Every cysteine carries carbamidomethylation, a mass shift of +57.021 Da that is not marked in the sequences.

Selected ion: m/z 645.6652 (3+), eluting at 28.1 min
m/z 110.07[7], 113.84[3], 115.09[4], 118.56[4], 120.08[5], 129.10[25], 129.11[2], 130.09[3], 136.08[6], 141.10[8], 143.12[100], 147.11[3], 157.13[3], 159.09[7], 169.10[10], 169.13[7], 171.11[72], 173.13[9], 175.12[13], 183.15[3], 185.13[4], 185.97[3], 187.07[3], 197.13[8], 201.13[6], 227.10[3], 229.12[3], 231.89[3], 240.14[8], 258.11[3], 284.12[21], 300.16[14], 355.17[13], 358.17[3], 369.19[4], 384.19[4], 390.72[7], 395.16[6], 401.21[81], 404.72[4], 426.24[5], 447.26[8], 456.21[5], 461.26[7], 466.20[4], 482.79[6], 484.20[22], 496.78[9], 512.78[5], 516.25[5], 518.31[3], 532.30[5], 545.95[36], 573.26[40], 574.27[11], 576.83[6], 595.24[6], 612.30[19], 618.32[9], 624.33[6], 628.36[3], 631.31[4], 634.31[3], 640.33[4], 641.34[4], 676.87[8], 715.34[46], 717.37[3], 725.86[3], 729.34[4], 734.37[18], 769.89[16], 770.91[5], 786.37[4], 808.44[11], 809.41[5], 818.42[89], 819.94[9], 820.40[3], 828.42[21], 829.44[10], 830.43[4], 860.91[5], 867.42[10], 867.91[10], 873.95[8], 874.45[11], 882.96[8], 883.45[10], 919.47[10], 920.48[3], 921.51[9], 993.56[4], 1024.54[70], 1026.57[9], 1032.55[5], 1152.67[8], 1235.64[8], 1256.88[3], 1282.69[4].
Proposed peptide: GLEPADAEKPVLAAGDPER
Chance of being right: 99%
PTMs: none | Formula: C83H135N23O30 | Error: -0.4 ppm | Bonds covered: 14 of 18 | Precursor neutral mass: 1933.974 Da
Fragment assignments:
imm. R	129.11
internal PA-CO	141.10
a_2	143.12
internal LA-CO	157.13
internal PA	169.10
internal PV-CO	169.13
b_2	171.11
y_1	175.12
internal LA	185.13
internal AD	187.07
internal PV	197.13
internal EP	227.10
internal PAD	284.12
b_3	300.16
y_7++	358.17
y_3-NH3	384.19
y_3	401.21
internal PADAE	484.20
y_4	516.25
y_16+++	545.95
y_5	573.26
y_11++	576.83
internal PADAEK	612.30
y_12++	641.34
y_13++	676.87
y_7	715.34
y_14-NH3++	725.86
y_14++	734.37
y_15++	769.89
y_16-H2O++	809.41
y_16++	818.42
y_8	828.42
y_10	1024.54

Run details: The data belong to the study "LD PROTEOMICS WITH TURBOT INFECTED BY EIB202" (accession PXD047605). Sample from Scophthalmus maximus. Sample details: material: liver lipid droplets; time: 48 hours post-injection; treatment: PBS injection (control). Digestion: trypsin. Setup: Q Exactive HF, HCD.